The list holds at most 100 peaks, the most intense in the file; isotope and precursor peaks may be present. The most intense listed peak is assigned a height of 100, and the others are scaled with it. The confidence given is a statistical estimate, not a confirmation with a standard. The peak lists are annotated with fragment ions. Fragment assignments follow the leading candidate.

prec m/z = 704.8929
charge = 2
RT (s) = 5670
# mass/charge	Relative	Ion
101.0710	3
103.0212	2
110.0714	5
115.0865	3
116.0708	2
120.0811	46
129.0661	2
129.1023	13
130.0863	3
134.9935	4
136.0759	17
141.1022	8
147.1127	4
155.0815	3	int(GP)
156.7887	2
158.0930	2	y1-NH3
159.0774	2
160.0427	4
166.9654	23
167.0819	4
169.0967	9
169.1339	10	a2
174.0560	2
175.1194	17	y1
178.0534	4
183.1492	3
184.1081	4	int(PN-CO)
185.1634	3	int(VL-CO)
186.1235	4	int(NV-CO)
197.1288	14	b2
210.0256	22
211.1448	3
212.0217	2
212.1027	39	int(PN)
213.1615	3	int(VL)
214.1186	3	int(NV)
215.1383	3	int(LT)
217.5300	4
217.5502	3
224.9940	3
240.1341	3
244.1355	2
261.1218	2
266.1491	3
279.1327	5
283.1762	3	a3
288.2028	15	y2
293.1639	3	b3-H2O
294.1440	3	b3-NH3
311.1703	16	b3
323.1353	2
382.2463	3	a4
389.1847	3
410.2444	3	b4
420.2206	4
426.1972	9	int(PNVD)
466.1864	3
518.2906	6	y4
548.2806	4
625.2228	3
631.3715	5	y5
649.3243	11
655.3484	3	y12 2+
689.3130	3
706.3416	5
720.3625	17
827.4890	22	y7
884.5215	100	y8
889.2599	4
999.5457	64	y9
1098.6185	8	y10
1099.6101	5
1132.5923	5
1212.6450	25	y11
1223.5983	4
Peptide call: VPNVDGPVLTEIR
Match confidence: 99%
Chemical formula: C62H105N17O20 | Explained intensity: 57% | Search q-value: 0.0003 | Protein match: Putative endonuclease (A0A4D5RZI7) | Residues: 228-240 | Organism: Ixodes scapularis | Stretches of unproven order: P7-V8, T10-E11

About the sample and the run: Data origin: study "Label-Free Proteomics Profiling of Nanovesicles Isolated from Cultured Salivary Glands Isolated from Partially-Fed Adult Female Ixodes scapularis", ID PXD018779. Species of origin: Ixodes scapularis. Recorded for this sample: material: salivary gland extracellular vesicles; time: partially fed adult female, 24 hours ex vivo culture; medium: L15C300 vesicle-free medium; extract: sucrose gradient vesicle fraction. The peptides result from digestion with trypsin. Instrument for these spectra: Q Exactive HF.